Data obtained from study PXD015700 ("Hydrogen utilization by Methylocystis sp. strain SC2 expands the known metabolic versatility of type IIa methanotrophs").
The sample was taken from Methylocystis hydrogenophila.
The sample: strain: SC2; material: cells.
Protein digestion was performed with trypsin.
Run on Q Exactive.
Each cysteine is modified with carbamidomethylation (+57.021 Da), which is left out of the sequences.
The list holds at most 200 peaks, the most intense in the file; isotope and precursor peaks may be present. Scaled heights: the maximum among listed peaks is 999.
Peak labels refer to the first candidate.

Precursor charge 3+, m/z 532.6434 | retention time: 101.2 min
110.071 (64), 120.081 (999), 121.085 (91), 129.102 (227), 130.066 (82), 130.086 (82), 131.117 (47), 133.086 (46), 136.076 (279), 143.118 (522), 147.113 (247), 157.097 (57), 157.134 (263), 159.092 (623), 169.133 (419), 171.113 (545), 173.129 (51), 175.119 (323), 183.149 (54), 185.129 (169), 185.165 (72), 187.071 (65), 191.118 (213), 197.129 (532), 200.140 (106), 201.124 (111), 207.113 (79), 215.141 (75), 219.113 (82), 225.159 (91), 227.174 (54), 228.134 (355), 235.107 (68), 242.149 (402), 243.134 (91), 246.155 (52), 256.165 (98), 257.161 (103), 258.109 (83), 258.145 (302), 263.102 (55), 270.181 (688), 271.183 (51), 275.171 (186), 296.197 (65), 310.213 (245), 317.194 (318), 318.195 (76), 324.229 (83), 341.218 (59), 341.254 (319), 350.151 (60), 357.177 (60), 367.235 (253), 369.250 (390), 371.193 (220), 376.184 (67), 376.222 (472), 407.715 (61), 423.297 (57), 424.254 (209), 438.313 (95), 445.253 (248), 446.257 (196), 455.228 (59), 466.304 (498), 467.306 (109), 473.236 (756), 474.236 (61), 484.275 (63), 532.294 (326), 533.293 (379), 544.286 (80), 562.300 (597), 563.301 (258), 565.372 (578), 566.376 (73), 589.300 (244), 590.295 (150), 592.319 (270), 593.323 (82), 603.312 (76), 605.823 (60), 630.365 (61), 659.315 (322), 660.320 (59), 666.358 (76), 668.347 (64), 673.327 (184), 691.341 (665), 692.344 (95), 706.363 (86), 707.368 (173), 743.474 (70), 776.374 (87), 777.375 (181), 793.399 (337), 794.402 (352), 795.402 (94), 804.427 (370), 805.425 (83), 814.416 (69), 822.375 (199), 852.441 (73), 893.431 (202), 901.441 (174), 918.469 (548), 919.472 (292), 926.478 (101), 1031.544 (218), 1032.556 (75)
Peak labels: 270.181 is b3; 691.341 is y5; 159.092 is imm. W; 562.300 is y4; 565.372 is b6; 918.469 is y7; 171.113 is b2; 143.118 is a2; 466.304 is b5; 376.222 is y3; 369.250 is b4; 804.427 is y6; 341.254 is a4; 258.145 is y2-NH3; 919.472 is y7 isotope; 563.301 is y4 isotope; 147.113 is y1; 310.213 is int. PVI; 129.102 is y1-H2O; 1031.544 is y8; 424.254 is int. PVIN; 275.171 is y2; 673.327 is y5-H2O; 901.441 is y7-NH3; 467.306 is b5 isotope; 257.161 is y2-H2O; 256.165 is int. GVV; 692.344 is y5 isotope; 805.425 is y6 isotope; 130.086 is y1-NH3; 544.286 is y4-H2O; 1032.556 is y8 isotope; 566.376 is b6 isotope; 296.197 is int. VVP; 605.823 is y10-NH3++; 357.177 is int. NLE; 341.218 is int. INL; 271.183 is b3 isotope
Leading candidate: IGVVPVINLEWTQK
Est. probability: 99%
Modified residues: none; Elemental formula: C75H122N18O20; Mass error: +0.1 ppm; Explained intensity: 46%; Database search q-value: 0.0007; Measured neutral mass: 1594.908 Da; Residues whose order the peaks leave open: I1-G2